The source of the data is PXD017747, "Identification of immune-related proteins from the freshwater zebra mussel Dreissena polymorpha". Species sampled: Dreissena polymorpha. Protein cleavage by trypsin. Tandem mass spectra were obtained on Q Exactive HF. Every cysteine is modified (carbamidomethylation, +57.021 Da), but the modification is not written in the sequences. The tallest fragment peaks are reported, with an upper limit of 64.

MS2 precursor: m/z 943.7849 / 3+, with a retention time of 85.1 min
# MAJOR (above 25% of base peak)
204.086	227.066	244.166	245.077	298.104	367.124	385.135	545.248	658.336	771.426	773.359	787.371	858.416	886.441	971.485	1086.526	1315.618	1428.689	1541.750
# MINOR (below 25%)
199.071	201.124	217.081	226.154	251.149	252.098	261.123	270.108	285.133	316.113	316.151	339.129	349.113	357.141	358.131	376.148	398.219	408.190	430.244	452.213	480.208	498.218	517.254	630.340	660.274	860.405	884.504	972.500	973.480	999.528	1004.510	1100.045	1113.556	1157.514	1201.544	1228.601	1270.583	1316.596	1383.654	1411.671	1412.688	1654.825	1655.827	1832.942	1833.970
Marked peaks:
244.17: y2
430.24: y3
658.34: y5
787.37: y6
858.42: y7
971.49: y8
1086.53: y9
1201.54: y10
1428.69: y12
1541.75: y13
1654.83: y14
1100.05: y18++
245.08: b2
316.11: b3
226.15: y2-H2O
1411.67: y12-NH3
227.07: b2-H2O
298.10: b3-H2O
385.14: b4-H2O
498.22: b5-H2O
1270.58: b11-H2O
1383.65: b12-H2O
217.08: a2
201.12: int SI
251.15: int HL
261.12: int PY
285.13: int FH
316.15: int SID
376.15: int DPY
398.22: int FHL
408.19: int PYF
545.25: int PYFH
Match: EDASIDPYFHLILNDDLAENNWPK
Posterior probability: 0.99
Mods: none
Backbone bonds with an ion: 14 of 23
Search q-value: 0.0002
Precursor neutral mass: 2828.333 Da
Order not shown by the fragments: E1-D2, S4-D6, P7-H10, L13-N14, P23-K24